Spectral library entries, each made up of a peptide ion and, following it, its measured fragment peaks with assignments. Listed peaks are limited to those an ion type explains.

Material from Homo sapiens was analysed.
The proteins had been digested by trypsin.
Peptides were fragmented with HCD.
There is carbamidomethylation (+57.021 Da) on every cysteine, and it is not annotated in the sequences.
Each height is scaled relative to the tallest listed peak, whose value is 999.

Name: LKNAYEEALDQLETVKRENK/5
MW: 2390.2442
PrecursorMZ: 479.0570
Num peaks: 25
101.071 244 imm(Q)
102.055 573 imm(E)
129.102 999 y1-H2O
130.086 97 y1-NH3
136.076 870 imm(Y)
147.113 164 y1
242.186 129 b2
261.155 131 y2
349.150 108 int. NAY
427.268 102 b4
437.758 315 y7++
493.274 345 y8-H2O++
502.279 585 y8++
546.298 107 y4
558.822 463 y9++
590.330 106 b5
614.338 385 y10-NH3++
622.851 239 y10++
671.359 133 y11-H2O++
671.854 197 y11-NH3++
674.394 138 y5
680.364 755 y11++
736.906 189 y12++
874.510 123 y7
919.450 132 b8
Conf.: firm